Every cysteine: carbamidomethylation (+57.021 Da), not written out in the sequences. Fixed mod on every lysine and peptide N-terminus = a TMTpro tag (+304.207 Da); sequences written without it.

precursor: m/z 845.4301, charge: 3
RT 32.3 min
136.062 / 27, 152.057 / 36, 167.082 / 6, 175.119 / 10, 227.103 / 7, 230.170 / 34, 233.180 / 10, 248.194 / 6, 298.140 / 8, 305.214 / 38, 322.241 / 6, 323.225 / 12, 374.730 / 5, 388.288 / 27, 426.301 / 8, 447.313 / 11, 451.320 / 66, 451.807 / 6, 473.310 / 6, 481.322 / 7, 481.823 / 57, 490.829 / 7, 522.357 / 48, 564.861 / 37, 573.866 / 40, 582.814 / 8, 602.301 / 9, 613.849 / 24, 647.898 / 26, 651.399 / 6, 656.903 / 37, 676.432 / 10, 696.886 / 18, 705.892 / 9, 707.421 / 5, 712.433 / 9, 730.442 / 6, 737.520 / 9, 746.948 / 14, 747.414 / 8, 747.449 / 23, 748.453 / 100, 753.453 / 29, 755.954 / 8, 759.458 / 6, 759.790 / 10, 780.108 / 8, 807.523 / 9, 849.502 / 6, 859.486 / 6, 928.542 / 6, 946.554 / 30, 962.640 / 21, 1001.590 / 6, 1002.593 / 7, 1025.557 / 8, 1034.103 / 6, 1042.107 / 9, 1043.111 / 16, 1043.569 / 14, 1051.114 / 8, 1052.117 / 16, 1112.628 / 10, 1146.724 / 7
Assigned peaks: 451.320 -> y1; 522.357 -> y2; 651.399 -> y3; 748.453 -> y4; 374.730 -> y4^2; 849.502 -> y5; 946.554 -> y6; 737.520 -> b1; 447.313 -> b2^2; 730.442 -> y4-H2O; 928.542 -> y6-H2O; 1112.628 -> y8-H3PO4; 962.640 -> b3-H3PO4; 481.823 -> b3-H3PO4^2; 613.849 -> b5-H3PO4^2; 298.140 -> internal PEA; 305.214 -> cleaved tag
Peptide: KRS[+79.9663]PS[+79.9663]PS[+79.9663]PTPEAK 90%
Modifications: phosphorylation on S3, phosphorylation on S5 and phosphorylation on S7; Monoisotopic mass: 2533.2566 Da; Error: +4.7 ppm; Bond coverage: 8 of 12; Source protein: SWI/SNF complex subunit SMARCC2 (Smarcc2, Q6PDG5); Position in protein: 300-312; Precursor neutral mass: 2533.268 Da; Order not fixed by the main ion series: S3-S7

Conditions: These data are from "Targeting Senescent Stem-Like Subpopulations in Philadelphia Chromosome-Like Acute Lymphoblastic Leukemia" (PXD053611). Taxon: Mus musculus. Digestion protease: trypsin. Instrument: Q Exactive HF, HCD.